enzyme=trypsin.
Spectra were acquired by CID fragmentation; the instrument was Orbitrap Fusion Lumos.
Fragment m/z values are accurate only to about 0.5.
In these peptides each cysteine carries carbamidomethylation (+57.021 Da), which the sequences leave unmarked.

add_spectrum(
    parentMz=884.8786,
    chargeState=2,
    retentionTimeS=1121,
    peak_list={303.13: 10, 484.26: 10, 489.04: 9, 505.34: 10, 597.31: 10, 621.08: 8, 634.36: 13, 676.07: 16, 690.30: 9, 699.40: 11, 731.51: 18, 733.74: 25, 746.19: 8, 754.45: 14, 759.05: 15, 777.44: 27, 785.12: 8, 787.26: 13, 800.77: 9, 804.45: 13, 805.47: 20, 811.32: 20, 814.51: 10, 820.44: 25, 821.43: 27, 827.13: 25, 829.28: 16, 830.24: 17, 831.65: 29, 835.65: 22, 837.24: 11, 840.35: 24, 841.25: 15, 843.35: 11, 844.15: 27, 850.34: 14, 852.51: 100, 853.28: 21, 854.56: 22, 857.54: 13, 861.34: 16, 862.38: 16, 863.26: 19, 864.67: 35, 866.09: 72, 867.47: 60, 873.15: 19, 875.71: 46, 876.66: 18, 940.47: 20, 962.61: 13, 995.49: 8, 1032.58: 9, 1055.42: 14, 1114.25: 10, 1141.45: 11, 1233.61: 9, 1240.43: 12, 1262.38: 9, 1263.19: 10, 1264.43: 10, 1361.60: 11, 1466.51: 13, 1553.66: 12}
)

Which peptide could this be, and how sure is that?
QSSPEGQDEGGFM(ox)AQGK, probability 0.99

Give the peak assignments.
875.71: precursor-H2O++; 777.44: y15++; 733.74: y14++; 811.32: y8 or b8-H2O; 940.47: y9; 829.28: b8; 754.45: y7; 1055.42: y10; 1466.51: y14; 1240.43: y12; 1553.66: y15; 303.13: b3

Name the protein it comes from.
Paxillin (Pxn, Q8VI36), residues 301 to 317.

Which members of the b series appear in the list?
b3 and b8.

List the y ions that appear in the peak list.
y7, y9, y10, y12, y14 and y15.

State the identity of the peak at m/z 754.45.
The m/z 754.45 peak is y7, meaning the last 7 residues (GFMAQGK), charge 1+.